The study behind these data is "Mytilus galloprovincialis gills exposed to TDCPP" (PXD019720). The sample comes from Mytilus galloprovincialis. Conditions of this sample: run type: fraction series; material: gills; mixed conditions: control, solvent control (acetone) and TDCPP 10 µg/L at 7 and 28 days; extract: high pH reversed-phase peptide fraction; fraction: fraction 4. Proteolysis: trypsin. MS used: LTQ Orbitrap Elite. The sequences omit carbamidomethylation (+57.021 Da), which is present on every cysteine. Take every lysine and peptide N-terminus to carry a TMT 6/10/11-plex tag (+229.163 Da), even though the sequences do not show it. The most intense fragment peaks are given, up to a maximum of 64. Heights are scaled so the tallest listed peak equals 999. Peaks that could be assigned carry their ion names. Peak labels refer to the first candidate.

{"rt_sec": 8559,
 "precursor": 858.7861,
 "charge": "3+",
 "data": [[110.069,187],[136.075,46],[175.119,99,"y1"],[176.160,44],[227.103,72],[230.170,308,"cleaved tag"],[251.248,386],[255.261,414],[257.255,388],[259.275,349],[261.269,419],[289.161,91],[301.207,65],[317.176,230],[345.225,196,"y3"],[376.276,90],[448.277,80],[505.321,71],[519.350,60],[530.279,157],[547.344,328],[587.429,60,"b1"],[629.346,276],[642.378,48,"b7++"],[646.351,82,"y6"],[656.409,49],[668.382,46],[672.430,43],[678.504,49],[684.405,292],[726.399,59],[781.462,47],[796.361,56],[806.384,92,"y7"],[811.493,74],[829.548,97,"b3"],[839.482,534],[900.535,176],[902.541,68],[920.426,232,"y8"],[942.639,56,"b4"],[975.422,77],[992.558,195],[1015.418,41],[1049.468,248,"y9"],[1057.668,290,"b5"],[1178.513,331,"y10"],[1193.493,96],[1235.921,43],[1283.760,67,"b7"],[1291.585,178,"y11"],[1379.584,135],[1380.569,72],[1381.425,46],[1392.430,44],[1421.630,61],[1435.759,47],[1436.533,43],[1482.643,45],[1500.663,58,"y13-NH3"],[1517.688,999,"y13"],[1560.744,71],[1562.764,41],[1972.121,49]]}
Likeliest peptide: KIELDPEIEENCVSDLGR (0.99)
PTMs: only the fixed ones; Elemental formula: C104[13C]8H186N26[15N]2O38S; Calculated mass: 2573.3413 Da; Bond coverage: 12 of 17; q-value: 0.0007; Protein match: Golgi apparatus protein 1 (MGAL_10B091160, A0A8B6HJY5); Protein's organism: Mytilus galloprovincialis